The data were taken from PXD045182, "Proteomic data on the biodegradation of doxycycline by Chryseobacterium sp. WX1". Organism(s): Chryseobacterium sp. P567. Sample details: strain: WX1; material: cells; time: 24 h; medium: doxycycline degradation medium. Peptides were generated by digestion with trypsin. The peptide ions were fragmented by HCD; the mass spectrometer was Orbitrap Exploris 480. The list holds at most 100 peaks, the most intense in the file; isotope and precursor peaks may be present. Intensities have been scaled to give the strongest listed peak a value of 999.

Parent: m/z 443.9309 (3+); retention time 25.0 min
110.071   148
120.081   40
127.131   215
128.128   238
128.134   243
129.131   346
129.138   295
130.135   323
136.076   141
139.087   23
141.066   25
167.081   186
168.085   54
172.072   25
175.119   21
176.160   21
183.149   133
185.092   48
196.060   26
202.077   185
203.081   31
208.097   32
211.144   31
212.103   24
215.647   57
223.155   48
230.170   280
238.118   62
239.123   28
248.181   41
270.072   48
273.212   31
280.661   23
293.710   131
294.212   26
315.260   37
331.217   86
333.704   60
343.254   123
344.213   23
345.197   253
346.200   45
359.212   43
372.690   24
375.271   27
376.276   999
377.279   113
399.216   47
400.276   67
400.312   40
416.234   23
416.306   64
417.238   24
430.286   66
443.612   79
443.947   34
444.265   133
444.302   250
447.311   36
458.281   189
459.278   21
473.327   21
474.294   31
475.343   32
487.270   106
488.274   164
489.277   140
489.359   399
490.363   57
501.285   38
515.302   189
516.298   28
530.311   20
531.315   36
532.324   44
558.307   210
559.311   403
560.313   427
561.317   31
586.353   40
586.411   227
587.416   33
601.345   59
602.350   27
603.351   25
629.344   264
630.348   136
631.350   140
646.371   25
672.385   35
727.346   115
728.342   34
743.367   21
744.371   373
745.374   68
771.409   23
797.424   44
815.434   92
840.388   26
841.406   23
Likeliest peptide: (tmt)-DIGNDPIK(tmt) - 0.99
Molecular formula: C53[13C]8H102N12[15N]2O18; Backbone bonds with an ion: 7 of 7; From protein: DNA primase (dnaG, A0A411DQK6); Measured neutral mass: 1328.771 Da; Order not shown by the fragments: none
Fragment matches:
reporter ion	127.131
reporter ion	128.128
reporter ion	128.134
reporter ion	129.131
reporter ion	129.138
reporter ion	130.135
whole tag	230.170
y3^2	293.710
y3^2+i	294.212
b1	345.197
b1+i	346.200
y1	376.276
y1+i	377.279
a2	430.286
b2	458.281
y2	489.359
y2+i	490.363
b3	515.302
y3	586.411
y3+i	587.416
b4	629.344
b4+i	630.348
b5-NH3	727.346
b5	744.371
b5+i	745.374